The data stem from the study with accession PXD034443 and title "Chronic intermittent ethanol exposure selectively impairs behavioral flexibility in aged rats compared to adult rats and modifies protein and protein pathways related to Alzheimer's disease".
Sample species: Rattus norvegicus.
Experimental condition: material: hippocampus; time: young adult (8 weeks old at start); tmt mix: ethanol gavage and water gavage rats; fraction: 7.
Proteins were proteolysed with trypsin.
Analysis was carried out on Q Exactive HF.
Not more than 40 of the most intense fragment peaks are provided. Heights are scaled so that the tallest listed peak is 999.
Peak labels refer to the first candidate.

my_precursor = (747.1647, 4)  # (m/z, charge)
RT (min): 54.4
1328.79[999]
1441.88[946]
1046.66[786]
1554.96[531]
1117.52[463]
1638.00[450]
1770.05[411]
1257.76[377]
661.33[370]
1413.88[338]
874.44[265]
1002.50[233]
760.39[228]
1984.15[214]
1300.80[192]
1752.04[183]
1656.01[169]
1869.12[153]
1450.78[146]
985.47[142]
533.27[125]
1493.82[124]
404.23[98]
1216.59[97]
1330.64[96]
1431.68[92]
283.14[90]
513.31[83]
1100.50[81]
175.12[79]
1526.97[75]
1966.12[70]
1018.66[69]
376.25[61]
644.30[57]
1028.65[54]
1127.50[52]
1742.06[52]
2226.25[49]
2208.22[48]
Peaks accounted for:
- 175.12: y1
- 404.23: y3
- 533.27: y4
- 661.33: y5
- 760.39: y6
- 874.44: y7
- 1002.50: y8
- 1117.52: y9
- 1216.59: y10
- 1330.64: y11
- 1431.68: y12
- 376.25: b1
- 513.31: b2
- 1046.66: b4
- 1257.76: b6
- 1328.79: b7
- 1441.88: b8
- 1554.96: b9
- 1656.01: b10
- 1770.05: b11
- 1869.12: b12
- 1984.15: b13
- 2226.25: b15
- 644.30: y5-17
- 985.47: y8-17
- 1100.50: y9-17
- 1028.65: b4-18
- 1638.00: b10-18
- 1752.04: b11-18
- 1966.12: b13-18
- 2208.22: b15-18
- 1018.66: a4
- 1300.80: a7
- 1413.88: a8
- 1526.97: a9
- 1742.06: a11
- 283.14: int(PNA)
Candidates, best first:
1. [TMTpro]-AHTK[TMTpro]PNALLTNVDQNVQETQR [high]
Mods: a TMTpro tag on the N-terminus and a TMTpro tag on K4
Calculated mass: 2984.6289 Da
Mass error: +0.3 ppm
Intensity explained: 96%
Backbone bonds with an ion: 17 of 20
Protein: Leucine-rich repeat and fibronectin type-III domain-containing protein 5 (Lrfn5, D4A1J9)
Residues: 695-715
Taxon: Rattus norvegicus
Stretches of unproven order: T3-K4, P5-N6, T19-Q20